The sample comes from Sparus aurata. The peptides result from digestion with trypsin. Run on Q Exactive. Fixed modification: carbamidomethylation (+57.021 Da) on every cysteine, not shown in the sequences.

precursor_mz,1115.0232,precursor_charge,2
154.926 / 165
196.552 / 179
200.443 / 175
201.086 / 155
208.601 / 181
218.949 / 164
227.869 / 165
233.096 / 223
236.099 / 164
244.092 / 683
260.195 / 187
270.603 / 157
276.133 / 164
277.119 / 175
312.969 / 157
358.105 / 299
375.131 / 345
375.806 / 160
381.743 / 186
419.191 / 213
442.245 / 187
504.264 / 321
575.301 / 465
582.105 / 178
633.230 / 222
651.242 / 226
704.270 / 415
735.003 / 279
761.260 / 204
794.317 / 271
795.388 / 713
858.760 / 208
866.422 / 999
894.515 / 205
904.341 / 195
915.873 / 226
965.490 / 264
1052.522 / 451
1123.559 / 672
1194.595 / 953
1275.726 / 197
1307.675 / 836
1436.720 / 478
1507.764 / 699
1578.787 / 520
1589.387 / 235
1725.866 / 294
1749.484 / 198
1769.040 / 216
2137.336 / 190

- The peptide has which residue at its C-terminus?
  K = lysine.

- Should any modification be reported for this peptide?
  No reportable modification.

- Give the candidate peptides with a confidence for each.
  1. EMDQFAAEIAASVAGYADELK - 0.99

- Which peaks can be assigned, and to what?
  260.195: y2
504.264: y4
575.301: y5
795.388: y7
866.422: y8
965.490: y9
1052.522: y10
1123.559: y11
1194.595: y12
1307.675: y13
1436.720: y14
1507.764: y15
1578.787: y16
1725.866: y17
651.242: b5
358.105: b3-H2O
633.230: b5-H2O
704.270: b6-H2O
904.341: b8-H2O
233.096: a2
201.086: internal-AE
244.092: internal-DQ
276.133: internal-QF
375.131: internal-MDQ
419.191: internal-FAAE

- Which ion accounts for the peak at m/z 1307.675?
  At m/z 1307.675 the ion is y13, which denotes the last 13 residues (IAASVAGYADELK), charge 1+.

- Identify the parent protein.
  Starch-binding domain-containing protein 1 (stbd1, A0A671W389), residues 958 to 978.

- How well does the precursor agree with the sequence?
  The computed m/z is 1115.0226; the error is therefore +0.5 ppm.

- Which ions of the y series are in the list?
  y2, y4, y5, y7, y8, y9, y10, y11, y12, y13, y14, y15, y16 and y17.